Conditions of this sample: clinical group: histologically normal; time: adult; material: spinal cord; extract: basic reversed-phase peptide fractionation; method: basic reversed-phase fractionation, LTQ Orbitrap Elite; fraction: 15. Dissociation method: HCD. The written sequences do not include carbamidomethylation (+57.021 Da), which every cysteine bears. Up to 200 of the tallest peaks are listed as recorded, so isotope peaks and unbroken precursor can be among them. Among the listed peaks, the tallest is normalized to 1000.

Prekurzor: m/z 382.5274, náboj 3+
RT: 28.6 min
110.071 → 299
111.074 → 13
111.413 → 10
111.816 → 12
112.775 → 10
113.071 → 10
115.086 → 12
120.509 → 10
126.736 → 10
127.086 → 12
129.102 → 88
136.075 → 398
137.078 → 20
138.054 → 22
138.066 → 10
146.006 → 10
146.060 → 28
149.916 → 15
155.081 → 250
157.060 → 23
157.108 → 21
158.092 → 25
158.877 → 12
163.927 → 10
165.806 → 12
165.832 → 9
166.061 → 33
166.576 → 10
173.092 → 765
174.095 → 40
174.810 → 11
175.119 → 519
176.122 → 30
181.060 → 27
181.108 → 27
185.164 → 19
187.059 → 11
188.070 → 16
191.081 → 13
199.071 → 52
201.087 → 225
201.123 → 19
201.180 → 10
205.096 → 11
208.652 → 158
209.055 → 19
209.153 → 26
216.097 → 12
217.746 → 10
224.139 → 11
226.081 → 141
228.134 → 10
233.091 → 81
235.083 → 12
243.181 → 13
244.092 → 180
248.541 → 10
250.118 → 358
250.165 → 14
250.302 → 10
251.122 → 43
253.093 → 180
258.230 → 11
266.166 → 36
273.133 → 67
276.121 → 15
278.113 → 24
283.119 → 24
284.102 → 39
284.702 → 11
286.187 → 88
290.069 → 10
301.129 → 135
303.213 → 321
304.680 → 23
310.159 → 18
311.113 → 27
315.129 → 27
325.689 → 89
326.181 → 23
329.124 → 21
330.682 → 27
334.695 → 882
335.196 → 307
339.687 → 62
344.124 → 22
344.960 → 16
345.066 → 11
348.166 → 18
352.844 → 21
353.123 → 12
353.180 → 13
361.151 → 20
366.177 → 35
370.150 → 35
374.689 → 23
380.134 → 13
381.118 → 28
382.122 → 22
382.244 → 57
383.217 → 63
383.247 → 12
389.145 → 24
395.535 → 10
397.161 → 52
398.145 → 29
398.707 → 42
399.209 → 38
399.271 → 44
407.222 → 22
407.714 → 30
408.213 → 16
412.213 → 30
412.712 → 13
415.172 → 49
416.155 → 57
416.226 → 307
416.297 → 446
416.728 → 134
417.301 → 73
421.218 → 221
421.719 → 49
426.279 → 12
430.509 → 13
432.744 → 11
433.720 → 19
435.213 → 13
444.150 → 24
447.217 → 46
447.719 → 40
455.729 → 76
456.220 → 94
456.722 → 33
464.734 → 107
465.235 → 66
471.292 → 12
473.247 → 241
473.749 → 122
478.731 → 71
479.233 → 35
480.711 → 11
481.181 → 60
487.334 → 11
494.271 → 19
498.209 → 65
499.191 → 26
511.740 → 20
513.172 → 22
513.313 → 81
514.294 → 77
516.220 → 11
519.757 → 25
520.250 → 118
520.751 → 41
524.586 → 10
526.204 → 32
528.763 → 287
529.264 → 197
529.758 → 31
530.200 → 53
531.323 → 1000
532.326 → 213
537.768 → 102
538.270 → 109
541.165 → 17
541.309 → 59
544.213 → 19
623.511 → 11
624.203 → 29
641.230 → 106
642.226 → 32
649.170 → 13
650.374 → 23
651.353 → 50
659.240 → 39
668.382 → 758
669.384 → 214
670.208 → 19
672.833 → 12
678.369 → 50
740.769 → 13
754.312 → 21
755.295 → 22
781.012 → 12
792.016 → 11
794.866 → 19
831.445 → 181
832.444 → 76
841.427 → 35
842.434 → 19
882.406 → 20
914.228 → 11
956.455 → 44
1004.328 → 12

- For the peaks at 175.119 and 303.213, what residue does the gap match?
  Spacing 128.094 -> lysine (K), residue mass 128.095.

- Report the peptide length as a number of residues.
  9 amino acid residues.

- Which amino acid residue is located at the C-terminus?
  Residue: arginine (R).

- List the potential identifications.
  AENYHDIKR
How sure: almost certain, 99%
Other contenders: none in contention

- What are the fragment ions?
  y1 = 175.12, y2 = 303.21, y3 = 416.30, y3++ = 208.65, y4 = 531.32, y4++ = 266.17, y5 = 668.38, y5++ = 334.70, y6 = 831.45, y6++ = 416.23, y7++ = 473.25, y8++ = 537.77, b2 = 201.09, b3 = 315.13, y1-H2O = 157.11, y1-NH3 = 158.09, y2-NH3 = 286.19, y3-NH3 = 399.27, y4-H2O = 513.31, y4-NH3 = 514.29, y5-H2O = 650.37, y5-NH3 = 651.35, y5-H2O++ = 325.69, y5-NH3++ = 326.18, y6-H2O++ = 407.22, y6-NH3++ = 407.71, y7-NH3++ = 464.73, y8-H2O++ = 528.76, a2 = 173.09, internal EN-CO = 216.10, internal EN-H2O = 226.08, internal EN = 244.09, internal NY-CO = 250.12, internal HD = 253.09, internal YH-CO = 273.13, internal NY = 278.11, internal YH = 301.13, internal HDI = 366.18, internal NYH = 415.17, internal YHD = 416.16, internal HDIK = 494.27, internal NYHD = 530.20, internal ENYH = 544.21, imm. H = 110.07, imm. Y = 136.08, imm. H 13C = 111.07, imm. Y 13C = 137.08, a2 13C = 174.10, y1 13C = 176.12, y3++ 13C = 209.15, internal NY-CO 13C = 251.12, y5++ 13C = 335.20, y6-NH3++ 13C = 408.21, y6++ 13C = 416.73, y3 13C = 417.30, y7-NH3++ 13C = 465.24, y7++ 13C = 473.75, y8-H2O++ 13C = 529.26, y4 13C = 532.33, y8++ 13C = 538.27, y5 13C = 669.38, y6 13C = 832.44